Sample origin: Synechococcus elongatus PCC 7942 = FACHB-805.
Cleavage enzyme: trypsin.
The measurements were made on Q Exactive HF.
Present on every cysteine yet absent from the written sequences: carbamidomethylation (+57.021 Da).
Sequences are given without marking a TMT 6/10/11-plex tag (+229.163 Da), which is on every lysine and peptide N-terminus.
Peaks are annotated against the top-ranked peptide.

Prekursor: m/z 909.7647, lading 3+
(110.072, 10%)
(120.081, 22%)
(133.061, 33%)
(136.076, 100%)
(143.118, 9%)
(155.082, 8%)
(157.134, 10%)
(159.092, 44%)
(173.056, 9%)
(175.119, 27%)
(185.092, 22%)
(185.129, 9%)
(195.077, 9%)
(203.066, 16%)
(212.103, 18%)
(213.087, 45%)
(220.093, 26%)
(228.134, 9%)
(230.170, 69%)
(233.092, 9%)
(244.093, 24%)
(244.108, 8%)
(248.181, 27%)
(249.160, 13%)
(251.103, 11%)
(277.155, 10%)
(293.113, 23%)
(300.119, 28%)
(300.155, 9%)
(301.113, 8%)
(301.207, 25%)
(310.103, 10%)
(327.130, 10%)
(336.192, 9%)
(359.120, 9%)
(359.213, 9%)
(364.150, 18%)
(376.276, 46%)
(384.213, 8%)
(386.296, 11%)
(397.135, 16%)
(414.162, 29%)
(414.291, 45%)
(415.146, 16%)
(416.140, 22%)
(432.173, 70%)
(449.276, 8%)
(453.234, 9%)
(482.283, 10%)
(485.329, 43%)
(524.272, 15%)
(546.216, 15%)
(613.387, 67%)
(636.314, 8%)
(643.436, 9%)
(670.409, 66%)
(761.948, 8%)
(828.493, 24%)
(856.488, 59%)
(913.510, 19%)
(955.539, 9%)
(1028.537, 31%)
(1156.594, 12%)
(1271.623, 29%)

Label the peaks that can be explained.
133.06: y1
220.09: y2
432.17: y4
546.22: y5
301.21: b1
414.29: b2
485.33: b3
613.39: b4
670.41: b5
856.49: b6
913.51: b7
1028.54: b8
1156.59: b9
1271.62: b10
203.07: y2-NH3
414.16: y4-H2O
415.15: y4-NH3
386.30: a2
828.49: a6
157.13: internal IA-CO
173.06: internal GD
185.09: internal PD-CO
185.13: internal IA
212.10: internal NP
213.09: internal PD
228.13: internal IN
233.09: internal YS-H2O
244.09: internal DQ
244.11: internal GW
249.16: internal LY-CO
251.10: internal YS
277.16: internal LY
293.11: internal YE
300.12: internal PDS
301.11: internal GDQ
327.13: internal NPD
359.12: internal DQD
364.15: internal YEA
416.14: internal GDQD
136.08: Y immonium
159.09: W immonium
230.17: tag ion

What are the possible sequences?
AIAQGWGDQDYSALYEAINPDSN
Reliability: confident